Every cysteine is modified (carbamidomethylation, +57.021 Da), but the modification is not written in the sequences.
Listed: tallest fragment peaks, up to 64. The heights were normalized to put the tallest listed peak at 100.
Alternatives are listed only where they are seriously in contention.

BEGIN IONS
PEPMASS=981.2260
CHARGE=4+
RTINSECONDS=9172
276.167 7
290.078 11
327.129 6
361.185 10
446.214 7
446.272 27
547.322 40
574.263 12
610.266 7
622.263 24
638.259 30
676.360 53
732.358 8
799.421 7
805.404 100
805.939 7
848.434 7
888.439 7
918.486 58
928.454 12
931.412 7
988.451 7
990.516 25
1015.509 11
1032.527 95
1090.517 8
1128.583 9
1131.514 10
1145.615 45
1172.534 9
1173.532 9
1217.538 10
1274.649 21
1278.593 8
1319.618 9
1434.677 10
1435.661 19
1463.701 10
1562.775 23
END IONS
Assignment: (pyro)-QM(ox)ELHPDKPPILLVAGKDDMEMCELNLEETGLTR, probability 0.50; alternatively (pyro)-QMELHPDKPPILLVAGKDDM(ox)EMCELNLEETGLTR, probability 0.25; alternatively (pyro)-QMELHPDKPPILLVAGKDDMEM(ox)CELNLEETGLTR, probability 0.15
Same sequence; the site is what is uncertain.
Protein: Unconventional myosin-VI (Myo6, Q64331)
Location: 1182-1215
Species: Mus musculus
Fragment ions, taking the likeliest candidate: y2 276.167, y4 446.272, y5 547.322, y6 676.360, y7 805.404, y8 918.486, y9 1032.527, y10 1145.615, y11 1274.649, y12 1434.677, b5 638.259, b10 1172.534, b14^2 805.939, y9-NH3 1015.509, y10-NH3 1128.583, y26-H2O^2 1463.701, b5-CH4SO 574.263, a5 610.266, internal CE 290.078, b10 M+1 1173.532

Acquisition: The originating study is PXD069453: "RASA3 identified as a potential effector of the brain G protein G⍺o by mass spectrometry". The sample material stems from Mus musculus. Recorded for this sample: material: whole brain lysate immunoprecipitate; treatment: anti-Gαo IP, GDP; dose: 100 µM nucleotide; extract: gel plug in-gel tryptic digest. Proteins were digested with trypsin. Recorded on Q Exactive Plus.